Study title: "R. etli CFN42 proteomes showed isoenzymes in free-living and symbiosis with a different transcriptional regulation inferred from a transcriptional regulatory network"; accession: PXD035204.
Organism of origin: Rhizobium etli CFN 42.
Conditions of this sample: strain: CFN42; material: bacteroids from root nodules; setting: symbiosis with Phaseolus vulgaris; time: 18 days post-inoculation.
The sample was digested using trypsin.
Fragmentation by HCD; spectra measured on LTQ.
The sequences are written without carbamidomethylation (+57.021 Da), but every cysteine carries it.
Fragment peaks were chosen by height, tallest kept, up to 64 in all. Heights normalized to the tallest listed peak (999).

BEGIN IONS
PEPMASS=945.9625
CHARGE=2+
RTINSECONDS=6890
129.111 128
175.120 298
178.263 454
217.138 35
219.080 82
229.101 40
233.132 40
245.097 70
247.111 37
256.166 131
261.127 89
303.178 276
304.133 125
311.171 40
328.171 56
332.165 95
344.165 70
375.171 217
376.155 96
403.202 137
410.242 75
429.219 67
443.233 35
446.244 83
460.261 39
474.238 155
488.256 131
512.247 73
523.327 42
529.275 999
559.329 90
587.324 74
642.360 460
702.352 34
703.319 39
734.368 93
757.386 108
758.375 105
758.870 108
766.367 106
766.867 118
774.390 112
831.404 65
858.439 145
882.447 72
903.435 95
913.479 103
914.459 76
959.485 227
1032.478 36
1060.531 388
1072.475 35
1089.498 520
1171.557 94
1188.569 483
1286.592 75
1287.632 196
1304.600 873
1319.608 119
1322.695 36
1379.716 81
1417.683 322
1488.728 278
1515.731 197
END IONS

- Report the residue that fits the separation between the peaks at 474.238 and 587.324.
  The distance between the peaks is 113.086, which fits the residue mass of leucine or isoleucine (L/I), 113.084.

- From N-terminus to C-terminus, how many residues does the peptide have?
  Its length is 17 residues.

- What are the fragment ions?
  y1 +R (175.120), y2 +Q (303.178), y4 +PE (529.275), y5 +I (642.360), y6 +D (757.386), y7 +T (858.439), y8 +T (959.485), y9 +T (1060.531), y11 +DE (1304.600), y12 +I (1417.683), y13 +A (1488.728), b3 +VGV (256.166), b4 +M[+15.9949] (403.202), b5 +A (474.238), b6 +I (587.324), b7 +D (702.352), y4-NH3 (512.247), y10-H2O (1171.557), y11-H2O (1286.592), b5-CH4SO (410.242), b6-CH4SO (523.327), a5 (446.244), a6 (559.329), internal M[+15.9949]A (219.080), internal VM[+15.9949] (247.111), internal GVM[+15.9949] (304.133), internal M[+15.9949]AI (332.165), internal GVM[+15.9949]A (375.171)

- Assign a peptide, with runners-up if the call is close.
  VGVM[+15.9949]AIDETTTDIPEQR (confidence 99%)